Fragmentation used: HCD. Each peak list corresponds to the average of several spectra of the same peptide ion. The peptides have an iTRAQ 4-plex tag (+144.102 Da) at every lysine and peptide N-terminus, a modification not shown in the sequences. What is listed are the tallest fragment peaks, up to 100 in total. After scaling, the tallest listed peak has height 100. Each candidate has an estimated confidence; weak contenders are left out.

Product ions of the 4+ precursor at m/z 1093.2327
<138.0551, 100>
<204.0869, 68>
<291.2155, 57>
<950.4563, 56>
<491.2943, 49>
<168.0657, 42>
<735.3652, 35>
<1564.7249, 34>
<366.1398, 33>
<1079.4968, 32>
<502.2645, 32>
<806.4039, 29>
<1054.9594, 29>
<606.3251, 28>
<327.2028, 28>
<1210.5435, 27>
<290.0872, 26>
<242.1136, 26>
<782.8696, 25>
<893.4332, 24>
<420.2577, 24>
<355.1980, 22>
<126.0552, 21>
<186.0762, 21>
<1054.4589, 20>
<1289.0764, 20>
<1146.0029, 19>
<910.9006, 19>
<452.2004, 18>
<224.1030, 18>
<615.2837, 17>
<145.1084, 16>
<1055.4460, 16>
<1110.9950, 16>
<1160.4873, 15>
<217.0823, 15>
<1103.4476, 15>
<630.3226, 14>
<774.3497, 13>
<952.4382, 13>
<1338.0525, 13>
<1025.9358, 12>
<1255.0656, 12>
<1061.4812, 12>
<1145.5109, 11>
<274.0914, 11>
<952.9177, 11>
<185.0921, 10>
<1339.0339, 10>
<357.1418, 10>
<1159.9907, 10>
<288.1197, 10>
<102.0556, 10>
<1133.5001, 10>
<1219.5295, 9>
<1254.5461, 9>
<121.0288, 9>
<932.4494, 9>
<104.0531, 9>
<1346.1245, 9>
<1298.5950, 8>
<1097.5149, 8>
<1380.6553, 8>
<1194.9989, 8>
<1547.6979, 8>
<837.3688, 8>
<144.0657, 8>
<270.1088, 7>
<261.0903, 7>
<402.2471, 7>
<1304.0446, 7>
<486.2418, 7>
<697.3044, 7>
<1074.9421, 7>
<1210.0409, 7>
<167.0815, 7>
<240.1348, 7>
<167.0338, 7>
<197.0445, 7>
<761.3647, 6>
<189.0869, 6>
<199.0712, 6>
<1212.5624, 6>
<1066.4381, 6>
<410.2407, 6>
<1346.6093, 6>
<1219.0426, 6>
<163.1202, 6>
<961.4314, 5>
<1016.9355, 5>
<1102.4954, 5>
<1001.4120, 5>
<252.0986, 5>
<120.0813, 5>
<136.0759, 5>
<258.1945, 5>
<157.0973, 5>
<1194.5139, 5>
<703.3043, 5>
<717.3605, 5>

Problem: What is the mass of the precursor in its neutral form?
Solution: The value is 4368.902 Da, the product of (m/z − 1.00728) and 4.

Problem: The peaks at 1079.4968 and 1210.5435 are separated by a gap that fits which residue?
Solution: The match is methionine (M): gap 131.0467, residue mass 131.0405.

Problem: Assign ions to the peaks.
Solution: 291.2155 y1 +K | 420.2577 y2 +E | 491.2943 y3 +A | 606.3251 y4 +D | 735.3652 y5 +E | 806.4039 y6 +A | 893.4332 y7 +S | 950.4563 y8 +G | 1079.4968 y9 +E | 1210.5435 y10 +M | 1380.6553 y12 +GL | 1564.7249 y14 +PS | 782.8696 y14++ | 258.1945 b1 +L | 502.2645 b3 +ED | 630.3226 b4 +Q | 761.3647 b5 +M | 1133.5001 b8 +QED | 1547.6979 b11 +REE | 774.3497 b11++ | 1074.9421 b16++ | 1103.4476 b17++ +G | 1159.9907 b18++ +L | 402.2471 y2-H2O | 717.3605 y5-H2O | 932.4494 y8-H2O | 1061.4812 y9-H2O | 837.3688 b13-H3PO4++ | 910.9006 b14-H3PO4++ | 961.4314 b15-H3PO4++ | 1025.9358 b16-H3PO4++ | 1066.4381 b16-NH3++ | 1054.4589 b17-H3PO4++ | 1110.9950 b18-H3PO4++ | 1194.5139 b19-H2O++ | 1194.9989 b19-NH3++ | 1219.0426 b20-H3PO4++ | 1254.5461 b21-H3PO4++ | 1338.0525 b22-H2O++ | 157.0973 internal PS-CO | 167.0815 internal PS-H2O | 185.0921 internal PS | 189.0869 internal SE-CO | 199.0712 internal SE-H2O | 217.0823 internal SE | 224.1030 internal PSG-H2O | 242.1136 internal PSG | 261.0903 internal ME | 270.1088 internal TEG-H2O | 288.1197 internal TEG | 355.1980 internal LPSG | 486.2418 internal PSGLM | 615.2837 internal PSGLME | 102.0556 Imm-E | 104.0531 Imm-M | 120.0813 Imm-F | 145.1084 tag ion | 1054.9594 b17-H3PO4++ isotope | 1055.4460 b17-H3PO4++ 2nd isotope | 1160.4873 b18++ isotope | 1219.5295 b20-H3PO4++ isotope | 1255.0656 b21-H3PO4++ isotope

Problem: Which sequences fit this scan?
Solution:
* LEDQMQEDREEGS[+79.9663]FTEGLSEASLPSGLMEGSAEDAEK	0.98

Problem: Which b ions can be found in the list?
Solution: b1, b3, b4, b5, b8, b11, b16, b17 and b18.

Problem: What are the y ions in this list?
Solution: y1, y2, y3, y4, y5, y6, y7, y8, y9, y10, y12 and y14.

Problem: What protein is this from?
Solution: Caveolae-associated protein 2 (Cavin2, Q63918), residues 315 to 351.